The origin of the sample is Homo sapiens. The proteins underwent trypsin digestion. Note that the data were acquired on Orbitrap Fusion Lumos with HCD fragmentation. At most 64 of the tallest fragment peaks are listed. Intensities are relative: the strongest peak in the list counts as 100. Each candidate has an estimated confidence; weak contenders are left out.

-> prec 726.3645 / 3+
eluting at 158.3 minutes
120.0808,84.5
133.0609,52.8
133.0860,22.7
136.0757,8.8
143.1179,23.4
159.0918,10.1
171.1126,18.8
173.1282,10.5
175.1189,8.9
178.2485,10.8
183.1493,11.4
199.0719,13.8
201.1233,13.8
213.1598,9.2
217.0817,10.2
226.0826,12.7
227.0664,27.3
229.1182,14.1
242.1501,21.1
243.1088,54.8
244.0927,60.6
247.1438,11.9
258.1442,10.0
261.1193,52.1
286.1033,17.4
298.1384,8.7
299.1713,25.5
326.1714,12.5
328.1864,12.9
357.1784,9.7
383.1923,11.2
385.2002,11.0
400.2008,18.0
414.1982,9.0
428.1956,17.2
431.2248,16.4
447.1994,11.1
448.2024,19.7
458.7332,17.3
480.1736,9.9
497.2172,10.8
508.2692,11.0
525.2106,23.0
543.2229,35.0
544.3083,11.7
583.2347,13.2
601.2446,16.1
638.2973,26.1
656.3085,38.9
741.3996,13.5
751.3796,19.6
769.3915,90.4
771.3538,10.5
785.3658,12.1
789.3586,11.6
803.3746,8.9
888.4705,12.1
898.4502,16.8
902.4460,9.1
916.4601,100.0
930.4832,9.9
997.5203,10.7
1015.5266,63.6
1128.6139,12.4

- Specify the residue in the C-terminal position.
  Asparagine (N).

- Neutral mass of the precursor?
  2176.072 Da; that is (m/z − 1.00728) times 3.

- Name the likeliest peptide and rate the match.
  C(+57.02)GPIDLLFVLDSSESIGLQN
Reliability: 0.99
Close rivals: none close

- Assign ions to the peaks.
  133.0609: y1, 261.1193: y2, 431.2248: y4, 544.3083: y5, 428.1956: b4, 543.2229: b5, 656.3085: b6, 769.3915: b7, 916.4601: b8, 1015.5266: b9, 1128.6139: b10, 243.1088: y2-H2O, 244.0927: y2-NH3, 357.1784: y3-NH3, 414.1982: y4-NH3, 525.2106: b5-H2O, 638.2973: b6-H2O, 751.3796: b7-H2O, 898.4502: b8-H2O, 997.5203: b9-H2O, 400.2008: a4, 741.3996: a7, 888.4705: a8, 143.1179: int IG-CO, 171.1126: int IG, 173.1282: int SI-CO, 199.0719: int SE-H2O, 201.1233: int SI, 213.1598: int VL, 217.0817: int SE, 229.1182: int ID, 242.1501: int LQ, 247.1438: int FV, 258.1442: int SIG, 299.1713: int GLQ, 326.1714: int PID, 328.1864: int VLD, 383.1923: int GPID, 120.0808: F immonium

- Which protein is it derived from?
  Collagen alpha-1(VI) chain (COL6A1, P12109), residues 611 to 630.

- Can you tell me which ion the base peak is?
  What appears at m/z 916.4601 is b8, namely the first 8 residues (CGPIDLLF), charge 1+.

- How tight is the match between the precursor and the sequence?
  Referenced to the computed m/z of 726.3647, the error is -0.2 ppm.

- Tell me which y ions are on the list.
  y1, y2, y4 and y5.